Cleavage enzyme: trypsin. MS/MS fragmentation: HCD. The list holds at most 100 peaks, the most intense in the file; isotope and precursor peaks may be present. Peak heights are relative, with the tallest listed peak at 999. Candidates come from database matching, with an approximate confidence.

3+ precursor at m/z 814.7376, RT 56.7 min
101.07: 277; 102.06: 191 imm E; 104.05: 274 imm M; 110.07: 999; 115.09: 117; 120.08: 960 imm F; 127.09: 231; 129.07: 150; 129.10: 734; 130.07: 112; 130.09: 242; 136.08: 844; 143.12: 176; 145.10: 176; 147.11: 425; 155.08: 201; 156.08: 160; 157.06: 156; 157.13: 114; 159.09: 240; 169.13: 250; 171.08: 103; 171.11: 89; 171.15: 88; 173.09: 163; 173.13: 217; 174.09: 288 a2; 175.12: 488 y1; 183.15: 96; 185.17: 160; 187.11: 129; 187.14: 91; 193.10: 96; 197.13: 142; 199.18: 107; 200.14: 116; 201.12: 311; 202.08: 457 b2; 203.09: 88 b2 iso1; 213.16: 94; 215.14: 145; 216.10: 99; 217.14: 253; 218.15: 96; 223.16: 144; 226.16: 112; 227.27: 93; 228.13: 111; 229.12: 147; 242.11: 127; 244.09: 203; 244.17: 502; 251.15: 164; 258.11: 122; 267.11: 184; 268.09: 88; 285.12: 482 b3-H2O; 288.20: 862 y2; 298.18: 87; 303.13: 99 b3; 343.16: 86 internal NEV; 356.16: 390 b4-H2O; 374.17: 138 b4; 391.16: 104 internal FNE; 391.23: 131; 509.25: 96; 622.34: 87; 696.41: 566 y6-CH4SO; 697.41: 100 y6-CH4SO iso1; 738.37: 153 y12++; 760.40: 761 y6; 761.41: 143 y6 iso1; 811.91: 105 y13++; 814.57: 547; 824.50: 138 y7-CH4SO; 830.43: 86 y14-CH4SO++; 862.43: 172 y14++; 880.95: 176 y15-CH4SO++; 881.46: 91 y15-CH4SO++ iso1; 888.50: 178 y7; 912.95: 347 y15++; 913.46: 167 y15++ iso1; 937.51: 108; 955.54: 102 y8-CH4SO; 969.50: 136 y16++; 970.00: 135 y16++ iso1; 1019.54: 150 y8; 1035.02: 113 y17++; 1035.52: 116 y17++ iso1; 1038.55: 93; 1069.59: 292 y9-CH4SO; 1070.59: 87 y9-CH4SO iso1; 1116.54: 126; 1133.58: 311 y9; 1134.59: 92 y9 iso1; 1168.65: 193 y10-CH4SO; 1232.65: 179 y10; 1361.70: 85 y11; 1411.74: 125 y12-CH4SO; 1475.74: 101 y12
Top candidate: NSTAMLTTFNEVNMKPIM[Oxidation]DLR
Reliability: very high
Mods: oxidation on M18; Backbone bonds with an ion: 16 of 20; Neutral mass: 2441.191 Da; Order not fixed by the main ion series: N1-S2, P16-D19